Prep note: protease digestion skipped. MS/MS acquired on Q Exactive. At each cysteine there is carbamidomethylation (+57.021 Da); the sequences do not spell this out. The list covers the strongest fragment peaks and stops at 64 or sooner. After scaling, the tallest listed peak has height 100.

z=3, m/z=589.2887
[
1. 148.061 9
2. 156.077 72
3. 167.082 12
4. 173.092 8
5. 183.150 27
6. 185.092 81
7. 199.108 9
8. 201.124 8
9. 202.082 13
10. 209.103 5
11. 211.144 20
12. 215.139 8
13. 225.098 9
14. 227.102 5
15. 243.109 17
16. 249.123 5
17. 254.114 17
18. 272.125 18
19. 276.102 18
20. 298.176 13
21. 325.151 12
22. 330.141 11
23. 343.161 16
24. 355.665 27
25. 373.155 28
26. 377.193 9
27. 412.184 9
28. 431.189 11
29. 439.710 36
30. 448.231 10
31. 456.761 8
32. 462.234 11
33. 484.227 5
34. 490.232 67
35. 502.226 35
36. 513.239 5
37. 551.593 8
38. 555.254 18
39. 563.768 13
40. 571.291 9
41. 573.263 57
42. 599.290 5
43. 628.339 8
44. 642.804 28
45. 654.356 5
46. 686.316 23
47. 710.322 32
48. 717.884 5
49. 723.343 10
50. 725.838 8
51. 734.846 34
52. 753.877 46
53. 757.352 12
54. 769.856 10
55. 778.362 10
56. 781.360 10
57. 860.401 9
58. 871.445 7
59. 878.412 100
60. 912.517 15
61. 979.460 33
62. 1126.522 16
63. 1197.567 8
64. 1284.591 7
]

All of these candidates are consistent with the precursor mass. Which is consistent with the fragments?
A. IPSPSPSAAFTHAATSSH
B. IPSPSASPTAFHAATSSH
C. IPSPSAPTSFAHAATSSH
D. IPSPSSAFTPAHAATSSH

Answer: D
In terms of matched b and y ions, the counts are 15 for A, 17 for B, 16 for C and 24 for D.

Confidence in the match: 99%
Assigned peaks: y1 at 156.077 | y2 at 243.109 | y3 at 330.141 | y4 at 431.189 | y5 at 502.226 | y6 at 573.263 | y7 at 710.322 | y7^2 at 355.665 | y8 at 781.360 | y9 at 878.412 | y9^2 at 439.710 | y10 at 979.460 | y10^2 at 490.232 | y11 at 1126.522 | y11^2 at 563.768 | y12 at 1197.567 | y12^2 at 599.290 | y13 at 1284.591 | y13^2 at 642.804 | y14^2 at 686.316 | y15^2 at 734.846 | y16^2 at 778.362 | y17^3 at 551.593 | b2 at 211.144 | b3 at 298.176 | y2-H2O at 225.098 | y6-H2O at 555.254 | y9-H2O at 860.401 | y15-H2O^2 at 725.838 | a2 at 183.150 | int. PS-H2O at 167.082 | int. AT at 173.092 | int. PS at 185.092 | int. TP at 199.108 | int. AH at 209.103 | int. FT at 249.123 | int. SPS-H2O at 254.114 | int. SPS at 272.125 | int. PSSA at 343.161 | int. PAHA at 377.193 | int. PAHAA at 448.231